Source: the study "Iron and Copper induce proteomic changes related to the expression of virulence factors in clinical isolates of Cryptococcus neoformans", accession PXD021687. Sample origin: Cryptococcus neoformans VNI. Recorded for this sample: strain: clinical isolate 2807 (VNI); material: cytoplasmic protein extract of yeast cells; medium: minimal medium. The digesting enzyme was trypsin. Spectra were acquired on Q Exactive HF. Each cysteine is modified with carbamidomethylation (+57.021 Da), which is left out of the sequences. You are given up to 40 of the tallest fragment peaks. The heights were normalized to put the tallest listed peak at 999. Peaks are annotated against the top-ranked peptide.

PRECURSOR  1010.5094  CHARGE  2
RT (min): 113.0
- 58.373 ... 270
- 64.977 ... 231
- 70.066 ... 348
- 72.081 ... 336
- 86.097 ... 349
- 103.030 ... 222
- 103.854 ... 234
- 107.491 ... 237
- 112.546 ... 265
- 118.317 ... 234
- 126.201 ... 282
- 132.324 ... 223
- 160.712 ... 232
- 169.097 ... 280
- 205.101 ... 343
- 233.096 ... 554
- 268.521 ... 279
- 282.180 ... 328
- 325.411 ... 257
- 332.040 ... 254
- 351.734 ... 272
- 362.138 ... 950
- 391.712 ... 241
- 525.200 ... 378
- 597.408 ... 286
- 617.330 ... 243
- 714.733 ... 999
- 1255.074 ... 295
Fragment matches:
  70.066 immonium P
  72.081 immonium V
  86.097 immonium L/I
  205.101 a2
  233.096 b2
  282.180 internal PAL
  362.138 b3
  525.200 b4
Suggested sequence: TMEYPALPEVIDQTSGLR
Probability: 60%